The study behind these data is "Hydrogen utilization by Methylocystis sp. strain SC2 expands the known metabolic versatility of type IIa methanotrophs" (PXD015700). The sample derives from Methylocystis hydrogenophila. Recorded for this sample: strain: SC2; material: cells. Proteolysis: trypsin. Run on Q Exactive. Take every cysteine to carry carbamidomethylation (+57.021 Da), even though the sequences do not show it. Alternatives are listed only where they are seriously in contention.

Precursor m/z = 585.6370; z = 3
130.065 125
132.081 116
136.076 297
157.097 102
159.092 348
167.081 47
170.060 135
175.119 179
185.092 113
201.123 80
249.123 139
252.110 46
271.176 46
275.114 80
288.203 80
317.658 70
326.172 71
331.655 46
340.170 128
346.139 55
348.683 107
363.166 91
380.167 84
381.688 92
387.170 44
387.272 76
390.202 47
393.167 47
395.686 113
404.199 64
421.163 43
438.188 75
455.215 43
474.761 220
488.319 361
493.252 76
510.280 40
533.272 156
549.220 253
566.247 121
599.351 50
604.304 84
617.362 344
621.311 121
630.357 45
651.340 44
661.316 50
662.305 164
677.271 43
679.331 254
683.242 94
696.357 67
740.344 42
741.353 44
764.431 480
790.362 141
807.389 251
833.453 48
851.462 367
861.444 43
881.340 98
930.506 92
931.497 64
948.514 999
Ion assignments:
m/z 948.514: y8
m/z 764.431: y6
m/z 851.462: y7
m/z 488.319: y4
m/z 159.092: immonium W
m/z 617.362: y5
m/z 679.331: b6
m/z 549.220: b5-NH3
m/z 807.389: b7
m/z 474.761: y8++
m/z 175.119: y1
m/z 662.305: b6-NH3
m/z 790.362: b7-NH3
m/z 340.170: b6++
m/z 566.247: b5
m/z 185.092: PS internal
m/z 395.686: b7-NH3++
m/z 157.097: PS-CO internal
m/z 930.506: y8-H2O
m/z 380.167: GGHQ internal
m/z 275.114: b5-NH3++
m/z 201.123: TV internal
m/z 288.203: y2
m/z 387.272: y3
m/z 438.188: b4
m/z 404.199: b7++
m/z 931.497: y8-NH3
m/z 661.316: b6-H2O
m/z 599.351: y5-H2O
m/z 833.453: y7-H2O
m/z 167.081: PS-H2O internal
m/z 331.655: b6-NH3++
m/z 271.176: y2-NH3
m/z 252.110: GGH internal
m/z 651.340: a6
Proposed sequence: WGGHQLQPSFETVIR
Chance of being right: 99%
Mods: none
Calculated monoisotopic mass: 1753.8900 Da
Matched intensity: 71%
Neutral mass: 1753.889 Da
Order not shown by the fragments: W1-H4